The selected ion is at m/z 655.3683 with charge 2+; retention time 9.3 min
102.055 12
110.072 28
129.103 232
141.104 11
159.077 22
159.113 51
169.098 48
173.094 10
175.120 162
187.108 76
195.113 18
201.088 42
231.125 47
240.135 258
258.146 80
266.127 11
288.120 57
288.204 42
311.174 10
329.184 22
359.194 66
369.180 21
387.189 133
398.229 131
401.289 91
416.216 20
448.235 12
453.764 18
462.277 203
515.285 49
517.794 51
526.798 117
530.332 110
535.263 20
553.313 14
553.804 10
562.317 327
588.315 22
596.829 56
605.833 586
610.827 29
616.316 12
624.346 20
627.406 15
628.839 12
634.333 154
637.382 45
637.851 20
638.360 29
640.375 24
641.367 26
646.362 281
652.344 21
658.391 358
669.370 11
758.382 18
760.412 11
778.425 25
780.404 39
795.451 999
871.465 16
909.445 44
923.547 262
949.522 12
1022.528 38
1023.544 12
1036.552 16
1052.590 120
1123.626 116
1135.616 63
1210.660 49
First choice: VSAEKHQELLR (confidence 99%)
PTMs: none; Formula: C56H96N18O18; Calculated monoisotopic mass: 1308.7150 Da; Precursor mass error: +5.4 ppm; Matched intensity: 90%; Bond coverage: 10 of 10; Protein match: Phosphoserine phosphatase (MMP0542, Q6LZT1); Protein's organism: Methanococcus maripaludis; Observed mass: 1308.722 Da
What each peak is: 795.451: y6, 605.833: y10^2+, 658.391: y5, 562.317: y9^2+, 646.362: precursor-18^2+, 923.547: y7, 240.135: b3-18, 462.277: y7^2+, 175.120: y1, 634.333: b6-18, 387.189: b4, 398.229: y6^2+, 1052.590: y8, 526.798: y8^2+, 1123.626: y9, 530.332: y4, 401.289: y3, 258.146: b3, 187.108: b2, 359.194: a4, 1135.616: b10, 288.120: internal SAE, 596.829: y10-18^2+, 517.794: y8-18^2+, 159.113: a2, 515.285: b5, 1210.660: y10, 169.098: b2-18, 909.445: b8, 201.088: internal AE, 288.204: y2, 780.404: b7, 1022.528: b9, 110.072: immonium H, 641.367: y5-17, 778.425: y6-17, 640.375: y5-18, 159.077: internal SA, 329.184: internal AEK, 369.180: b4-18, 652.344: b6, 416.216: internal SAEK, 624.346: a6, 453.764: y7-17^2+, 553.313: y9-18^2+, 102.055: immonium E, 266.127: internal HQ, 173.094: internal AE-28, 311.174: internal AEK-18, 553.804: y9-17^2+

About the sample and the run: Species listed for the study: Nitratidesulfovibrio vulgaris str. Hildenborough and Methanococcus maripaludis S2. Recorded for this sample: material: whole cells; medium: CCMA medium, anaerobic, 37 °C; time: stationary phase. Proteins were digested with trypsin. Instrument = Orbitrap Exploris 480; fragmentation = HCD.